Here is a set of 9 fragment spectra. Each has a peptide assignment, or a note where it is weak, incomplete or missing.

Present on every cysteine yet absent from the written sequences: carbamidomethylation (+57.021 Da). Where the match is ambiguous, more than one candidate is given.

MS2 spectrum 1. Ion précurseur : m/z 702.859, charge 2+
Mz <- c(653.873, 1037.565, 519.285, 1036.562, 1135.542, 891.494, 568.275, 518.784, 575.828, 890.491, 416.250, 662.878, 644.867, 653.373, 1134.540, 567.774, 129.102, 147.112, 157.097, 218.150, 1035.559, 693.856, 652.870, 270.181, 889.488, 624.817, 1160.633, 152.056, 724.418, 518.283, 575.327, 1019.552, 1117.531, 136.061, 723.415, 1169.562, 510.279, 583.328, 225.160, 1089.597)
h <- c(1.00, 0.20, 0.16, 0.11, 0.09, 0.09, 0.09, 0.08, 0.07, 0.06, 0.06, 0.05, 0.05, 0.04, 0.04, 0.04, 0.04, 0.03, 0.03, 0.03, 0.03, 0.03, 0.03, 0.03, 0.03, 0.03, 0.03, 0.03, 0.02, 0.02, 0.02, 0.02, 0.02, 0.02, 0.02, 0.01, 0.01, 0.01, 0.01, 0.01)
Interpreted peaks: no assignments
Assignment: unknown
Observed mass: 1403.703 Da

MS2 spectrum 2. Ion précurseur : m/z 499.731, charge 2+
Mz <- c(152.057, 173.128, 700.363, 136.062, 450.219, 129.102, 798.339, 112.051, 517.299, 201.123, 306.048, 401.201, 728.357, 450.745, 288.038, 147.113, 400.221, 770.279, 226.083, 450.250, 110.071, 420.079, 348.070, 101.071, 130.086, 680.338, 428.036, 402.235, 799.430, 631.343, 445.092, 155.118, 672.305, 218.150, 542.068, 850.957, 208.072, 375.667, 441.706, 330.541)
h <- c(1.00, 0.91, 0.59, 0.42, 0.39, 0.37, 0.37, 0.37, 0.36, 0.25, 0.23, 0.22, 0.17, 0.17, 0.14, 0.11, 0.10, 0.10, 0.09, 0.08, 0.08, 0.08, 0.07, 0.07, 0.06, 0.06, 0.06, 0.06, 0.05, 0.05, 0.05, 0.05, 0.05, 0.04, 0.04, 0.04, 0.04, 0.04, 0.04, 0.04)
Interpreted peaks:
147.113 y1+
218.150 y2+
517.299 y5+
631.343 y6+
798.339 y7+
201.123 b2+
129.102 y1-H2O+
130.086 y1-NH3+
402.235 y4-H2O+
700.363 y7-H3PO4+
799.430 y8-H3PO4+
400.221 y8-H3PO4++
173.128 a2+
450.745 prec-H3PO4++
Assignment: TVS(ph)NPTTAK 99%
Chemical formula: C38H68N11O18P | Observed mass: 997.447 Da

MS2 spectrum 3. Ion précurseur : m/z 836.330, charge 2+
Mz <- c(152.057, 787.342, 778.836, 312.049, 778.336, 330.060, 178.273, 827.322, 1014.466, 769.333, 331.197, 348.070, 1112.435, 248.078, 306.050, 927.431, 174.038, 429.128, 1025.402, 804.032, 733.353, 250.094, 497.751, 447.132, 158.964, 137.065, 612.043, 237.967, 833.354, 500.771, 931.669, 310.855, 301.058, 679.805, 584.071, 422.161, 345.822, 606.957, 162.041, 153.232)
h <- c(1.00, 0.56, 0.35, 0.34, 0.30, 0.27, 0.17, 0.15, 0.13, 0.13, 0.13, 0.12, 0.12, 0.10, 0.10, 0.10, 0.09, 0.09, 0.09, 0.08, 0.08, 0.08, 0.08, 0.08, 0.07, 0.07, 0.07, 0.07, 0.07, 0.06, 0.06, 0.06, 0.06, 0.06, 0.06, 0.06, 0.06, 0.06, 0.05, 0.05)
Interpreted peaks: no assignments
Assignment: no peptide assigned
Observed mass: 1670.645 Da

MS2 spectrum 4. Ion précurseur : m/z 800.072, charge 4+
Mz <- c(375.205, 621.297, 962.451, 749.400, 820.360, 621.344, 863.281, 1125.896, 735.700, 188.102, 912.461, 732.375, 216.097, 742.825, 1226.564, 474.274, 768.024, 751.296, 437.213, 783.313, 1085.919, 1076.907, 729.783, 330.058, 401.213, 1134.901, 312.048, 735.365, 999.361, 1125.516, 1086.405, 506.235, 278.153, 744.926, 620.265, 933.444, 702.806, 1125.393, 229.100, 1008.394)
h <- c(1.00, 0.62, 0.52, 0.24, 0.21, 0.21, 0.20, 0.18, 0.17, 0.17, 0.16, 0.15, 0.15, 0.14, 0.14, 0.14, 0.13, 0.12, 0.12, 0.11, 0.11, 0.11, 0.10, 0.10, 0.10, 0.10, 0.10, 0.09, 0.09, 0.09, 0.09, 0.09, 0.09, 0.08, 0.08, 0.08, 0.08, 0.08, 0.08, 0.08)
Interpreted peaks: no assignments
Assignment: no confident match
Observed mass: 3196.259 Da

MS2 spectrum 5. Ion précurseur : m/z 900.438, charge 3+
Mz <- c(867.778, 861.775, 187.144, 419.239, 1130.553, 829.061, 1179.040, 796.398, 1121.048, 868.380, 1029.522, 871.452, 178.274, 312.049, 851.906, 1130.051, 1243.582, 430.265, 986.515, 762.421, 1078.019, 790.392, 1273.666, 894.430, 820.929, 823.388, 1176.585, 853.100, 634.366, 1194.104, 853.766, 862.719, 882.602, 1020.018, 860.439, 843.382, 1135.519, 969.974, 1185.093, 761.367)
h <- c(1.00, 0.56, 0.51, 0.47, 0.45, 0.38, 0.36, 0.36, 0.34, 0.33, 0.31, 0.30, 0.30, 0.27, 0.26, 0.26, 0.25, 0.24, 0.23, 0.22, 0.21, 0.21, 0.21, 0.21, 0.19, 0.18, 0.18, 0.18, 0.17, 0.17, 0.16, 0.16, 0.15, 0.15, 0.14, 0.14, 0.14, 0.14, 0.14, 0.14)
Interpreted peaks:
419.239 y3+
634.366 y5+
762.421 y6+
986.515 y8+
1273.666 y11+
969.974 y17++
1078.019 y19++
1135.519 y20++
1179.040 y21++
829.061 y22+++
430.265 b4+
761.367 b7+
860.439 b8+
820.929 y15-H3PO4++
871.452 y16-H3PO4++
1130.051 y21-H3PO4++
1194.104 y22-H3PO4++
187.144 a2+
867.778 prec-H3PO4+++
894.430 prec-H2O+++
1130.553 y21-H3PO4++ iso1
Assignment: TLKSDTDVTS(ph)LNASTVSHQSKPFR 75% / TLKSDTDVTSLNAS(ph)TVSHQSKPFR 10% / TLKSDTDVTSLNAST(ph)VSHQSKPFR 5%
The peaks do not settle the modification site.
Observed mass: 2698.292 Da

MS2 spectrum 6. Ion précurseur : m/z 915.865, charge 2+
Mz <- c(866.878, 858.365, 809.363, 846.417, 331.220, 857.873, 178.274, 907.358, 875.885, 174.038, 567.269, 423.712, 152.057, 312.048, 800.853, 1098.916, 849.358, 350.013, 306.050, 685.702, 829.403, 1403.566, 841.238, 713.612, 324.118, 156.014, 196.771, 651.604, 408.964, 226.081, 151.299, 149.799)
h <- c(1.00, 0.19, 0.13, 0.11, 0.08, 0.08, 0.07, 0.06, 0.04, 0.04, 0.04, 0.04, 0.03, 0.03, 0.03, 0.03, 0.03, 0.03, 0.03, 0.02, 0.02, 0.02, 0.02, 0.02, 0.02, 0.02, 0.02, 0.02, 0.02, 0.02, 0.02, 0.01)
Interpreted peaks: no assignments
Assignment: no confident match
Observed mass: 1829.715 Da

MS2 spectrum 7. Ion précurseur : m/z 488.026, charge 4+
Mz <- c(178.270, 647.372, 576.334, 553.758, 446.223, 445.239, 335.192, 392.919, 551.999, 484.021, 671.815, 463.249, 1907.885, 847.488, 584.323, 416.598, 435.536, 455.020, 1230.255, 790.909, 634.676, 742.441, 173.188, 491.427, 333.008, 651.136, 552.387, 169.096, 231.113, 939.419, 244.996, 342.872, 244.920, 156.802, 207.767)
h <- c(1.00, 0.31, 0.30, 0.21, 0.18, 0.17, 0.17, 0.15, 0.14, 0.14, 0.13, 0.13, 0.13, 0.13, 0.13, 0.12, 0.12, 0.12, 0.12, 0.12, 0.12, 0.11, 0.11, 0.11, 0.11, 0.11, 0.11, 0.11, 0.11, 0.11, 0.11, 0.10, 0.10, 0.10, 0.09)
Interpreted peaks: no assignments
Assignment: no reliable match
Observed mass: 1948.075 Da

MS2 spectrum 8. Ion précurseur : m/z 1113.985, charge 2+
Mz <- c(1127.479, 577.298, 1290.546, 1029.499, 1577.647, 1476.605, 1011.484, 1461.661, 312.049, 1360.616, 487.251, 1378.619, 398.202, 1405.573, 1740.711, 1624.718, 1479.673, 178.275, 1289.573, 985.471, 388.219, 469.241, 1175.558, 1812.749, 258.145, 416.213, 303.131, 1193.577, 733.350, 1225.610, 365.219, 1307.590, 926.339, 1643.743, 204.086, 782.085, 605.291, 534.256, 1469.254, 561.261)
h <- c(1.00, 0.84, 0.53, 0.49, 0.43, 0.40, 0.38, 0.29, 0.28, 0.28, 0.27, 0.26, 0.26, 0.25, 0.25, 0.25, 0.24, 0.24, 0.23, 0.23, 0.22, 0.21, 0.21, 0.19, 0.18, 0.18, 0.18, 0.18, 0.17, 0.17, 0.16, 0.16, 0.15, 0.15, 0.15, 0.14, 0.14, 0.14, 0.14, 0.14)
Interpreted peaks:
365.219 y3+
577.298 y5+
1127.479 y10+
1290.546 y11+
1405.573 y12+
1476.605 y13+
1577.647 y14+
1740.711 y15+
303.131 b4+
416.213 b5+
487.251 b6+
1029.499 y10-H3PO4+
1307.590 y12-H3PO4+
1378.619 y13-H3PO4+
1479.673 y14-H3PO4+
398.202 b5-H2O+
469.241 b6-H2O+
733.350 b8-H2O+
388.219 a5+
258.145 int. SGL
Assignment: ASSGLAYTADYPNATS(ph)PDFAK 98%
Chemical formula: C95H140N23O37P | Observed mass: 2225.955 Da

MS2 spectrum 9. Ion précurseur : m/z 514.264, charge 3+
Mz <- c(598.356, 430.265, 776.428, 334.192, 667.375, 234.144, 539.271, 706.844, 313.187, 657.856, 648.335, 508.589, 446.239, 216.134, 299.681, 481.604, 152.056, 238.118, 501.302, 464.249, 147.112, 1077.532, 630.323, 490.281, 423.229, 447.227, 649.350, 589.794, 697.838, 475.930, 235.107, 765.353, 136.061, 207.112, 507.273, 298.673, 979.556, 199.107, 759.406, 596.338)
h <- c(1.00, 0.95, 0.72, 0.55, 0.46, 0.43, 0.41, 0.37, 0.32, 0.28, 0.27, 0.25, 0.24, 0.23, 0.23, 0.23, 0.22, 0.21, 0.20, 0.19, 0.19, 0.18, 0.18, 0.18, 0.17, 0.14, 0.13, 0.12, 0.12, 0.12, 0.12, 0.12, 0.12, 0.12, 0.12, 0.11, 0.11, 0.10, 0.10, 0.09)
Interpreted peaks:
147.112 y1+
234.144 y2+
430.265 y4+
501.302 y5+
598.356 y6+
299.681 y6++
765.353 y7+
447.227 y8++
1077.532 y10+
539.271 y10++
589.794 y11++
706.844 y13++
216.134 b2+
464.249 b4+
648.335 b6+
776.428 b7+
697.838 b13++
667.375 y7-H3PO4+
334.192 y7-H3PO4++
979.556 y10-H3PO4+
490.281 y10-H3PO4++
657.856 y13-H3PO4++
199.107 b2-NH3+
446.239 b4-H2O+
630.323 b6-H2O+
759.406 b7-NH3+
423.229 b8-H3PO4++
507.273 b10-H3PO4++
481.604 prec-H3PO4+++
508.589 prec-NH3+++
207.112 int. SF-CO
235.107 int. SF
313.187 int. PSK
Assignment: KSFTPSKS(ph)PAPVSK 99%
Chemical formula: C66H110N17O23P | Observed mass: 1539.770 Da

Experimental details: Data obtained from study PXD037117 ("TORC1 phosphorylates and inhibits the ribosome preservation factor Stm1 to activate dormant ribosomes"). Organisms in this study: Saccharomyces cerevisiae and Homo sapiens. Recorded on Orbitrap Fusion Lumos.